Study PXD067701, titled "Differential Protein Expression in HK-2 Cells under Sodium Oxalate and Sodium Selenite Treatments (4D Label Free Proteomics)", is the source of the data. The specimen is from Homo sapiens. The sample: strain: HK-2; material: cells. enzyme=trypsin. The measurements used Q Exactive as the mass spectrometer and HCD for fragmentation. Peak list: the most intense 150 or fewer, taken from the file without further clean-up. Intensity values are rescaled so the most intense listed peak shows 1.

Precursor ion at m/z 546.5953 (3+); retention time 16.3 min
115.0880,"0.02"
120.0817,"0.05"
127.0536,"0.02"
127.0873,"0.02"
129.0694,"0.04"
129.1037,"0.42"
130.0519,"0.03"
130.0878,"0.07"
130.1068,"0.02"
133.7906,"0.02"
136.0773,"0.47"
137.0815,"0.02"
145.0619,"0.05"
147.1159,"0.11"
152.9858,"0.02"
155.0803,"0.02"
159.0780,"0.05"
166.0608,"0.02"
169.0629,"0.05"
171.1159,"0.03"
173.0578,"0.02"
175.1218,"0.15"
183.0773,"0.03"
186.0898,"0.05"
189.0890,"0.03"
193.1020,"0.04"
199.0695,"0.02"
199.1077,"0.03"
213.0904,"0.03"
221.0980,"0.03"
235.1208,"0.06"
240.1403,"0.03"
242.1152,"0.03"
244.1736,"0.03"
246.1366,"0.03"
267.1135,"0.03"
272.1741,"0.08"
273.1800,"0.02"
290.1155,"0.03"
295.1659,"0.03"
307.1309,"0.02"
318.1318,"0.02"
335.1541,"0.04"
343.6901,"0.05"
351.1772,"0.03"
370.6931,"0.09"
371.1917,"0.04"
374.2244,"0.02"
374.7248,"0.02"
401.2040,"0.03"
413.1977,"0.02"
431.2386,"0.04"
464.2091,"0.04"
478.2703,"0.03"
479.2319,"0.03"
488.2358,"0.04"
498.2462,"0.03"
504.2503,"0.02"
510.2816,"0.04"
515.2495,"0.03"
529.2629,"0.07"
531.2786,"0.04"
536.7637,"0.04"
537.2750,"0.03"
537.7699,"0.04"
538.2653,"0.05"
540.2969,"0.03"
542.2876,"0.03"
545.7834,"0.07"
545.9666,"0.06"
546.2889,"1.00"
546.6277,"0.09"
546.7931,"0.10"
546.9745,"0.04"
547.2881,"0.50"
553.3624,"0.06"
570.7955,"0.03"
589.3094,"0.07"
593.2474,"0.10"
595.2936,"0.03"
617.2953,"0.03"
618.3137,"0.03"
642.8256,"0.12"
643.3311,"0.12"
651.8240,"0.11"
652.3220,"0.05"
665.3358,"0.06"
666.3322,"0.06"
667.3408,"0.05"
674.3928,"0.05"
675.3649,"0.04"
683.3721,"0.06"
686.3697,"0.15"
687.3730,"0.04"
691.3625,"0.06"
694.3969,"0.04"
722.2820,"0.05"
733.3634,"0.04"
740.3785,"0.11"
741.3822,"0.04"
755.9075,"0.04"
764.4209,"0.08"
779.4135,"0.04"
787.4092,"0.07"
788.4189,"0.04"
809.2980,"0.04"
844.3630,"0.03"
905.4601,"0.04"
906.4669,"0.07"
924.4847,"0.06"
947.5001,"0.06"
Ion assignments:
y1 +R 175.1218
y2 +P 272.1741
y5 +PYG 589.3094
y5(2+) 295.1659
y6 +P 686.3697
y6(2+) 343.6901
y7 +T 787.4092
y8 +H 924.4847
y9(2+) +H 531.2786
y12(2+) +GSP 651.8240
y13(2+) +Y 733.3634
b2 +DG 173.0578
y8-H2O 906.4669
y10-H2O(2+) 570.7955
y12-H2O(2+) 642.8256
a2 145.0619
int. GSP 242.1152
int. PHHTPP 667.3408
imm. Y 136.0773
imm. Y M+1 137.0815
y2 M+1 273.1800
y12-H2O(2+) M+1 643.3311
y12(2+) M+1 652.3220
y6 M+1 687.3730
y7 M+1 788.4189
Match: DGYGSPHHTPPYGPR (99%)
Formula: C73H100N22O22
Calculated monoisotopic mass: 1636.7383 Da
Mass error: +15.7 ppm
Backbone bonds with an ion: 9 of 14
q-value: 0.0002
Protein: M-phase-specific PLK1-interacting protein (MPLKIP, Q8TAP9)
Protein positions: 43-57
Precursor neutral mass: 1636.764 Da